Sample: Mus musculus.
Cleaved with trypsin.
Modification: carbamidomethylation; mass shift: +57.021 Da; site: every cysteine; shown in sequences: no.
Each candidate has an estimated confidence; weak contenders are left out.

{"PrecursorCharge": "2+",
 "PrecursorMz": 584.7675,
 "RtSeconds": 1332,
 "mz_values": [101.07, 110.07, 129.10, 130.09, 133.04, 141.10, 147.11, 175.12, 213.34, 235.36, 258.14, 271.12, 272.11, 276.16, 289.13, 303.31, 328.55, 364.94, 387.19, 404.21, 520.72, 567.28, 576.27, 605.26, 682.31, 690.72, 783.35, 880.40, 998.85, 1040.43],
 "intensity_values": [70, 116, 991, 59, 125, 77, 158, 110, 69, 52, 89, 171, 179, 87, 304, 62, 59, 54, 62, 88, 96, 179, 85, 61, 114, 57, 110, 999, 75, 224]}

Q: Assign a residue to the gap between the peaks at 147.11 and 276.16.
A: Subtraction gives 129.05, which matches the residue mass of glutamate (E) (129.04).

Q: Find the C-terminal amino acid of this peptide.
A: Residue: lysine (K).

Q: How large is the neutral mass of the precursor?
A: 1167.520 Da, obtained as 2 × (m/z − 1.00728).

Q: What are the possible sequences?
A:
  KCPTDYQEK | almost certain

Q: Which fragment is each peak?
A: 147.11: y1+ +K; 276.16: y2+ +E; 404.21: y3+ +Q; 567.28: y4+ +Y; 682.31: y5+ +D; 783.35: y6+ +T; 880.40: y7+ +P; 1040.43: y8+ +C; 520.72: y8++; 289.13: b2+ +KC; 129.10: y1-H2O+; 130.09: y1-NH3+; 258.14: y2-H2O+; 387.19: y3-NH3+; 271.12: b2-H2O+; 272.11: b2-NH3+; 605.26: int(PTDYQ); 101.07: Imm-Q; 133.04: Imm-C(cam)

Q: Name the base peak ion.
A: m/z 880.40 is y7+: the last 7 residues (PTDYQEK), charge 1+.

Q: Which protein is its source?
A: G-protein coupled receptor-associated protein LMBRD2 (Lmbrd2, Q8C561), residues 274 to 282.

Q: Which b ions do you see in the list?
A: b2.